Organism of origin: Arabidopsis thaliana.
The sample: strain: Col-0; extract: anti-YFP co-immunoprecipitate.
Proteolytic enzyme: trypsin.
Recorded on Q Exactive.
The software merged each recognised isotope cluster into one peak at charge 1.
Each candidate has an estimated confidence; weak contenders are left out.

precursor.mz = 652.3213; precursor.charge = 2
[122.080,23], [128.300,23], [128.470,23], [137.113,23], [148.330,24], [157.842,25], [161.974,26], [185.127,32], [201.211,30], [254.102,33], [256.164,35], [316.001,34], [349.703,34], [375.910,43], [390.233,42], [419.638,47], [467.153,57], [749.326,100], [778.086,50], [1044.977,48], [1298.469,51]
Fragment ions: y6 (749.326); b2 (185.127); b3 (256.164)
Assignment: LAAAEVSEEEQK
Posterior probability: 90%
Molecular formula: C54H90N14O23; Mass error: -1.7 ppm; Matched intensity: 21%; Backbone bonds with an ion: 3 of 11; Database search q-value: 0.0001; Residues the ladder does not order: L1-A2, A4-V6, S7-K12